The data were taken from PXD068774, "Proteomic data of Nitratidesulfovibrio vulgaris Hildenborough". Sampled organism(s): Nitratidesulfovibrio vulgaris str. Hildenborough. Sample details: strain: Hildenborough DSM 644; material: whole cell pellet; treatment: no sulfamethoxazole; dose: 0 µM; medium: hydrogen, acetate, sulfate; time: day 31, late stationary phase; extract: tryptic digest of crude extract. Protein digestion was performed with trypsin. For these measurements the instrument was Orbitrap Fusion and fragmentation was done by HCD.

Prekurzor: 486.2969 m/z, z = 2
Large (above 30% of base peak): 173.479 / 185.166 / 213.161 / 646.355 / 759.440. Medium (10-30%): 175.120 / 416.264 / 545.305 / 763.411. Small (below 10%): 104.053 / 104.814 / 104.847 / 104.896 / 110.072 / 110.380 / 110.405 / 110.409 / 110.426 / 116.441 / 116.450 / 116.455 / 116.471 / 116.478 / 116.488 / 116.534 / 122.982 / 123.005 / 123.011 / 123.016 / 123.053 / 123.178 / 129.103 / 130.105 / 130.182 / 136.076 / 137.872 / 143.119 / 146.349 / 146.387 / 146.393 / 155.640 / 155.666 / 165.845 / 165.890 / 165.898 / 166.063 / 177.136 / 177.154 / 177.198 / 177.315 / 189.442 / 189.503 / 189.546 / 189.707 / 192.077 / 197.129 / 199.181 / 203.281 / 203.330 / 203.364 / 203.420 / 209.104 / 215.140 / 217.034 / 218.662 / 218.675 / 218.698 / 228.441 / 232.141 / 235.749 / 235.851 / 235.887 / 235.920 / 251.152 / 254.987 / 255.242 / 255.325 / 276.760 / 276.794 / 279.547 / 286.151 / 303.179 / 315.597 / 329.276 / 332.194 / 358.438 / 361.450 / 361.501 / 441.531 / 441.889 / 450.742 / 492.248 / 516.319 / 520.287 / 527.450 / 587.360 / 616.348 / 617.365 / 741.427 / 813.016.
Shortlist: {"VLITELAGR": "almost certain, 99%"}
Modified residues: none
Molecular formula: C43H78N12O13
Calculated mass: 970.5811 Da
Matched intensity: 43%
Backbone bonds with an ion: 7 of 8
Protein match: Citramalate synthase (DVU_1914, Q72AS7)
Residues: 331-339
Protein's organism: Nitratidesulfovibrio vulgaris
Stretches of unproven order: V1-L2
Peaks accounted for:
175.120 → y1
185.166 → a2
197.129 → internal-IT-H2O
213.161 → b2
215.140 → internal-IT
232.141 → y2
286.151 → y3-NH3
303.179 → y3
416.264 → y4
545.305 → y5
646.355 → y6
741.427 → y7-H2O
759.440 → y7